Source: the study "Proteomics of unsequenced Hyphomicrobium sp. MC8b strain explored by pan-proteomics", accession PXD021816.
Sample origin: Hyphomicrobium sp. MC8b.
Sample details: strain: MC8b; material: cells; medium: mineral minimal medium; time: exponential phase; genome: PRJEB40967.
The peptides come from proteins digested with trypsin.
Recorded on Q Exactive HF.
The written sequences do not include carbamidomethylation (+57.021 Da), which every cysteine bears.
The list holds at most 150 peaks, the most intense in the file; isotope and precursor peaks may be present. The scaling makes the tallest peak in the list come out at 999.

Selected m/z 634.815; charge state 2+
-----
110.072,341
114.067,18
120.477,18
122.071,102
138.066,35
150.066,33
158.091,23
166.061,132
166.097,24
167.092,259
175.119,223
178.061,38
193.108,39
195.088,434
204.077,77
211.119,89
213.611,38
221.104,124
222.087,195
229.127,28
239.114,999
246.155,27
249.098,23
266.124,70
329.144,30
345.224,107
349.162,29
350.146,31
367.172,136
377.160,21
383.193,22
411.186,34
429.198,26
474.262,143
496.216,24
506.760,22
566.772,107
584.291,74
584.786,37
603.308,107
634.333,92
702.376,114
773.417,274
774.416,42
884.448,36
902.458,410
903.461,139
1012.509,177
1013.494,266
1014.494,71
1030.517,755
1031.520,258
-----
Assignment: AGHTEAS[Formyl]IDLAR, 85%
Molecular formula: C52H85N17O20
Theoretical neutral mass: 1267.6157 Da
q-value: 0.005
Fragment matches: Imm-H = 110.072; y1-NH3 = 158.091; y1 = 175.119; y2-NH3 = 229.127; y2 = 246.155; b3 = 266.124; b4-H2O = 349.162; b4 = 367.172; internal EAS[Formyl]I = 429.198; y4 = 474.262; b5 = 496.216; y6 = 702.376; y7 = 773.417; y7 13C = 774.416; y8-H2O = 884.448; y8 = 902.458; y8 13C = 903.461